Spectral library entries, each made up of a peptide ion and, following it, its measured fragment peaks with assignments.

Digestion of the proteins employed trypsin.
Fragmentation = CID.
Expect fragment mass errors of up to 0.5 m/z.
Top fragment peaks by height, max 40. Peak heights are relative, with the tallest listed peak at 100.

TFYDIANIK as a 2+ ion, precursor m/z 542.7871
221.2 30 a(2)
222.1 3
249.1 20 b(2)
283.0 3
315.1 5
374.2 4 y(3)
418.9 4 y(7)^2+
420.4 5
445.4 11 y(4)
455.3 3
486.6 3
492.5 4 y(8)^2+
497.4 4
498.4 4
499.3 3
508.4 3
509.2 6 b(4)-H2O
510.3 3
514.3 4
520.5 3
521.4 4
522.5 5
524.3 19
525.2 24
526.3 9
527.2 8
528.4 3
533.5 20 precursor-H2O^2+
534.4 6
558.4 4 y(5)
573.7 5
629.9 3
631.7 5
655.7 3
661.0 10
673.5 17 y(6)
674.6 4 y(6) isotope
692.6 4
836.5 100 y(7)
837.5 38 y(7) isotope
Est. probability: 0.99

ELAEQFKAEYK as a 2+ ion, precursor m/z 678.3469
310.3 9 y(2)
311.3 1
421.4 1
510.3 2 y(4)
521.8 1
557.6 8 y(9)^2+
614.1 4 y(10)^2+
638.4 1
660.6 3
669.6 100 precursor-H2O^2+
670.5 2
700.4 1 b(6)-H2O
785.5 3 y(6)
786.6 1 y(6) isotope
896.5 1
913.5 3 y(7)
914.6 1 y(7) isotope
1028.5 5 b(9)-H2O
1029.5 2
1042.6 2
1045.9 1
1046.6 11 b(9)
1047.6 5 b(9) isotope
1113.5 2 y(9)
1114.6 1 y(9) isotope
1209.5 1
Est. probability: 0.99